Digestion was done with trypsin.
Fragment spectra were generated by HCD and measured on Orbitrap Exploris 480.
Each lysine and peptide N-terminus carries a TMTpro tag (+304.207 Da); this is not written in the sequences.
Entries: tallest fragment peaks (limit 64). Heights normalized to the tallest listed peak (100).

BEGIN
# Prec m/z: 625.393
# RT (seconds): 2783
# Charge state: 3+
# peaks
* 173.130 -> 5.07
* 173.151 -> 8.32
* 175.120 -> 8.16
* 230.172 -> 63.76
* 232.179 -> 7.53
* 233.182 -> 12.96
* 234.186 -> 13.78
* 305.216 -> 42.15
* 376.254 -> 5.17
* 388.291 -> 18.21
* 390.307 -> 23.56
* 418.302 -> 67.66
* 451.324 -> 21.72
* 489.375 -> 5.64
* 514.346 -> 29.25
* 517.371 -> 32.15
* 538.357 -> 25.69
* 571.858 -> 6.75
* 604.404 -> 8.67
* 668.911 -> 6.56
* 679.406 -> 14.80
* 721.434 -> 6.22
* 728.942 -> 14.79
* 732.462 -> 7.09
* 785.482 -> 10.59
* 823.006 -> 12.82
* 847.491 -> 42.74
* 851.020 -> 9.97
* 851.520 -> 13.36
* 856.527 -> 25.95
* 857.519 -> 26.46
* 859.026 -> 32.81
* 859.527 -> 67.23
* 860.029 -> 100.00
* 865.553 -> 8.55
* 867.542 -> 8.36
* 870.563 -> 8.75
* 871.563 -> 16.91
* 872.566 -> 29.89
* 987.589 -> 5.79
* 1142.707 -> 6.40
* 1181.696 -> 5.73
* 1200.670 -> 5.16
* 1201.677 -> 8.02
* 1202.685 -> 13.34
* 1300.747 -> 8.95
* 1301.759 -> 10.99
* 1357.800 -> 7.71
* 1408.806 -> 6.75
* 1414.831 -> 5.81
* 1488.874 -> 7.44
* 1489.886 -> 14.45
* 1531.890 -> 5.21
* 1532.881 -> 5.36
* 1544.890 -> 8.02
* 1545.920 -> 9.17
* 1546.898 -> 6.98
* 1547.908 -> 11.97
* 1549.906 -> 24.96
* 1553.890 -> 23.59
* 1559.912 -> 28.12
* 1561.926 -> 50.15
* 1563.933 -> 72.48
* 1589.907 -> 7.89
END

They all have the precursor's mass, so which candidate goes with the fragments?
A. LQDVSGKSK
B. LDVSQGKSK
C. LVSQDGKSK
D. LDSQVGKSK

The answer is C. The b and y ion matches total 7 for A, 7 for B, 14 for C and 7 for D.

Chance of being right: 99%
Labelled peaks: 451.324 [y1 +K]; 538.357 [y2 +S]; 514.346 [y4^2+ +GK]; 1142.707 [y5 +D]; 571.858 [y5^2+]; 1357.800 [y7 +SQ]; 679.406 [y7^2+]; 728.942 [y8^2+ +V]; 418.302 [b1 +L]; 517.371 [b2 +V]; 604.404 [b3 +S]; 732.462 [b4 +Q]; 847.491 [b5 +D]; 668.911 [b7^2+ +GK]; 390.307 [a1]; 489.375 [a2]; 305.216 [intact tag]